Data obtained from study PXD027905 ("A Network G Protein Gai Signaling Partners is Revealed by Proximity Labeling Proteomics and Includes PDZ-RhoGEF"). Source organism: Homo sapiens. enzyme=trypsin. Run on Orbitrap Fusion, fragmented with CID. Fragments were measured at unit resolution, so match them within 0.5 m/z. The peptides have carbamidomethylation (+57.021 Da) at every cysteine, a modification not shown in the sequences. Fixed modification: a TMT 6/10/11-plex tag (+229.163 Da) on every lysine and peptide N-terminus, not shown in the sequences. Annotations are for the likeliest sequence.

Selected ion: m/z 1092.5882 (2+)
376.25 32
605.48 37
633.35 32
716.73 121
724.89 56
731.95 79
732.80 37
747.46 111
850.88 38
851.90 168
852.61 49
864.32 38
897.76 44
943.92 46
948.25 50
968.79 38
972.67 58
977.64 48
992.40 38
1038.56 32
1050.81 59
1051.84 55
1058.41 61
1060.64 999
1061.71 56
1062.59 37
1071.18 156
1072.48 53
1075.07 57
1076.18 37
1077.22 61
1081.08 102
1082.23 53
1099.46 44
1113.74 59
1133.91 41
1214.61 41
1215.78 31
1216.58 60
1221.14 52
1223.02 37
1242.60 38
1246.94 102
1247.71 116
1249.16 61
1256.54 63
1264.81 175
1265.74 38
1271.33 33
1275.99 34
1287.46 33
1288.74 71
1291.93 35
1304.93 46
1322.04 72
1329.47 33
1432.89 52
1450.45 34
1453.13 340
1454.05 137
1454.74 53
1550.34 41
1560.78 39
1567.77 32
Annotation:
  1432.89 y12
  716.73 y12^2
  605.48 b3
  1242.60 b8
  1214.61 a8
Proposed peptides:
* EVFFM(+15.99)NTQSIVQLVQR - probable
Elemental formula: C95[13C]4H159N24[15N]O28S | Calculated monoisotopic mass: 2183.1612 Da | Bonds covered: 3 of 15 | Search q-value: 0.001 | Protein: Acetyl-CoA carboxylase 1 (ACACA, Q13085) | Protein positions: 959-974 | Species: Homo sapiens | Neutral mass: 2183.162 Da | Stretches of unproven order: E1-F3, M5-Q8, S9-R16